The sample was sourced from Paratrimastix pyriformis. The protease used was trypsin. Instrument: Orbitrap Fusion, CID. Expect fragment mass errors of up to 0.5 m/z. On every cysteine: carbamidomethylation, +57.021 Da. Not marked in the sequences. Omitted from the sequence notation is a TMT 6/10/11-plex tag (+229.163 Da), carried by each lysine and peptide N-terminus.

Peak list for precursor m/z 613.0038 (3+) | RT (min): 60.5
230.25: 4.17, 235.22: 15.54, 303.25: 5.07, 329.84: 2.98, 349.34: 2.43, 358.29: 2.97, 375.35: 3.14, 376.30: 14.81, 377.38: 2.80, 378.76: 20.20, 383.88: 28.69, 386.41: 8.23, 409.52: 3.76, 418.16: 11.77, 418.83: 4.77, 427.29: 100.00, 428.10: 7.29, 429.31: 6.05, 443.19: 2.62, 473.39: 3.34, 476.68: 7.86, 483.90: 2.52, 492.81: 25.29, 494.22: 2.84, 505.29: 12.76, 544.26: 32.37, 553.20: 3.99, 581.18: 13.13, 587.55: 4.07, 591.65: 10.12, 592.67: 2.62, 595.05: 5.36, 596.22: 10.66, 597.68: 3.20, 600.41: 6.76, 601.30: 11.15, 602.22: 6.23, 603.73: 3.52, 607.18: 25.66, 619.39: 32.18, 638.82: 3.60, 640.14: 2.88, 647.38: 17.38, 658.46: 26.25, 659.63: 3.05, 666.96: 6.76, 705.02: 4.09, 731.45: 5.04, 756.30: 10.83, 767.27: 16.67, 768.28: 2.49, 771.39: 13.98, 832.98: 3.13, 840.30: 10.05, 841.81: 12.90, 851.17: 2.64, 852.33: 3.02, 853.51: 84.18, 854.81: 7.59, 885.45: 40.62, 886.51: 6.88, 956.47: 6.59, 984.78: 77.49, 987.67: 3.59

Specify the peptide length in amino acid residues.
Peptide length = 14 residues.

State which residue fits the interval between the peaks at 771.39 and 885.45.
The residue mass of asparagine (N) is 114.04, which matches the gap of 114.06.

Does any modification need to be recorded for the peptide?
No reportable modification.

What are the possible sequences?
GAADGGLNVPHNEK, probability 0.99

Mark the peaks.
376.30 y1, 505.29 y2, 619.39 y3, 756.30 y4, 378.76 y4^2, 853.51 y5, 427.29 y5^2, 647.38 y10^2, 705.02 y11^2, 544.26 b4, 771.39 b7, 386.41 b7^2, 885.45 b8, 443.19 b8^2, 492.81 b9^2, 666.96 b12^2, 601.30 b5 or y3-18, 607.18 precursor-18^3, 377.38 y1 13C, 886.51 b8 13C

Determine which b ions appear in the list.
b4, b7, b8, b9 and b12.

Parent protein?
60S ribosomal protein L5 (PAPYR_5505, A0ABQ8UHN3), residues 325 to 338.